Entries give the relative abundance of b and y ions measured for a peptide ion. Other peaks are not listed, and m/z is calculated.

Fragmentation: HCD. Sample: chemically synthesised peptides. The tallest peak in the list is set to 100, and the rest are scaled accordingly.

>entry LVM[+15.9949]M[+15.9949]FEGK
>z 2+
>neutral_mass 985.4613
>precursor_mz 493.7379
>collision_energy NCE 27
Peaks
Ion at 147.113, int. 3 [y1+] | Ion at 204.134, int. 22 [y2+] | Ion at 213.160, int. 42 [b2+] | Ion at 333.177, int. 5 [y3+] | Ion at 360.195, int. 9 [b3+]
Ion at 387.662, int. 25 [y6++] | Ion at 437.196, int. 36 [y7++] | Ion at 480.245, int. 10 [y4+] | Ion at 507.231, int. 2 [b4+] | Ion at 627.281, int. 19 [y5+]
Ion at 654.299, int. 2 [b5+] | Ion at 774.316, int. 100 [y6+] | Ion at 783.342, int. 3 [b6+] | Ion at 873.384, int. 19 [y7+]

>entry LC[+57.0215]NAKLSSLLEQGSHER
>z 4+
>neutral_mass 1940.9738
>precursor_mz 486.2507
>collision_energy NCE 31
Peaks
Ion at 175.119, int. 16 [y1+] | Ion at 221.114, int. 6 [y3++] | Ion at 264.630, int. 3 [y4++] | Ion at 274.122, int. 32 [b2+] | Ion at 293.141, int. 13 [y5++]
Ion at 294.152, int. 2 [b5++] | Ion at 304.162, int. 14 [y2+] | Ion at 350.694, int. 2 [b6++] | Ion at 357.170, int. 15 [y6++] | Ion at 388.165, int. 8 [b3+]
Ion at 394.210, int. 2 [b7++] | Ion at 421.691, int. 18 [y7++] | Ion at 437.726, int. 8 [b8++] | Ion at 441.220, int. 17 [y3+] | Ion at 459.202, int. 15 [b4+]
Ion at 478.233, int. 47 [y8++] | Ion at 494.268, int. 6 [b9++] | Ion at 495.267, int. 7 [y13+++] | Ion at 518.946, int. 5 [y14+++] | Ion at 528.253, int. 22 [y4+]
Ion at 534.775, int. 16 [y9++] | Ion at 556.960, int. 33 [y15+++] | Ion at 578.291, int. 18 [y10++] | Ion at 585.274, int. 100 [y5+] | Ion at 587.297, int. 14 [b5+]
Ion at 610.304, int. 54 [y16+++] | Ion at 621.807, int. 29 [y11++] | Ion at 678.349, int. 20 [y12++] | Ion at 679.361, int. 7 [b12++] | Ion at 700.381, int. 6 [b6+]
Ion at 713.333, int. 73 [y6+] | Ion at 742.397, int. 12 [y13++] | Ion at 777.915, int. 4 [y14++] | Ion at 787.413, int. 4 [b7+] | Ion at 842.375, int. 65 [y7+]
Ion at 874.445, int. 23 [b8+] | Ion at 955.459, int. 19 [y8+] | Ion at 987.529, int. 12 [b9+]

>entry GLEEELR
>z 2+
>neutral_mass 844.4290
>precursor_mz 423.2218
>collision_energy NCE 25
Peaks
Ion at 171.113, int. 42 [b2+] | Ion at 175.119, int. 15 [y1+] | Ion at 288.203, int. 18 [y2+] | Ion at 300.155, int. 4 [b3+] | Ion at 338.169, int. 2 [y5++]
Ion at 394.711, int. 4 [y6++] | Ion at 417.246, int. 17 [y3+] | Ion at 546.288, int. 41 [y4+] | Ion at 675.331, int. 100 [y5+]

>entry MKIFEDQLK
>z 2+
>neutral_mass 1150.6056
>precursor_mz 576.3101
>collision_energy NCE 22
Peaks
Ion at 147.113, int. 22 [y1+] | Ion at 260.143, int. 55 [b2+] | Ion at 373.227, int. 32 [b3+] | Ion at 388.255, int. 9 [y3+] | Ion at 503.282, int. 8 [y4+]
Ion at 510.790, int. 26 [y8++] | Ion at 520.295, int. 6 [b4+] | Ion at 632.325, int. 11 [y5+] | Ion at 649.338, int. 9 [b5+] | Ion at 764.365, int. 9 [b6+]
Ion at 779.393, int. 56 [y6+] | Ion at 892.477, int. 100 [y7+]

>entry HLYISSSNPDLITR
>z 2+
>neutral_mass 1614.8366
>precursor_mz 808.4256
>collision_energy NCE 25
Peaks
Ion at 175.119, int. 2 [y1+] | Ion at 251.150, int. 88 [b2+] | Ion at 276.167, int. 4 [y2+] | Ion at 389.251, int. 2 [y3+] | Ion at 414.214, int. 27 [b3+]
Ion at 502.335, int. 11 [y4+] | Ion at 527.298, int. 22 [b4+] | Ion at 614.330, int. 6 [b5+] | Ion at 683.354, int. 3 [y12++] | Ion at 701.362, int. 3 [b6+]
Ion at 714.414, int. 13 [y6+] | Ion at 739.896, int. 2 [y13++] | Ion at 788.394, int. 2 [b7+] | Ion at 828.457, int. 6 [y7+] | Ion at 902.437, int. 6 [b8+]
Ion at 915.489, int. 8 [y8+] | Ion at 1002.521, int. 15 [y9+] | Ion at 1089.553, int. 47 [y10+] | Ion at 1114.516, int. 5 [b10+] | Ion at 1202.638, int. 33 [y11+]
Ion at 1227.600, int. 2 [b11+] | Ion at 1340.684, int. 2 [b12+] | Ion at 1365.701, int. 100 [y12+] | Ion at 1478.785, int. 12 [y13+]

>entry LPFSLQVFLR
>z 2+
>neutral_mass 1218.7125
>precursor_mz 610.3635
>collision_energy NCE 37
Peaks
Ion at 175.119, int. 20 [y1+] | Ion at 211.144, int. 20 [b2+] | Ion at 288.203, int. 5 [y2+] | Ion at 358.213, int. 3 [b3+] | Ion at 435.271, int. 13 [y3+]
Ion at 445.245, int. 6 [b4+] | Ion at 534.340, int. 22 [y4+] | Ion at 553.821, int. 11 [y9++] | Ion at 662.398, int. 35 [y5+] | Ion at 775.482, int. 26 [y6+]
Ion at 862.515, int. 100 [y7+] | Ion at 1009.583, int. 77 [y8+] | Ion at 1106.636, int. 16 [y9+]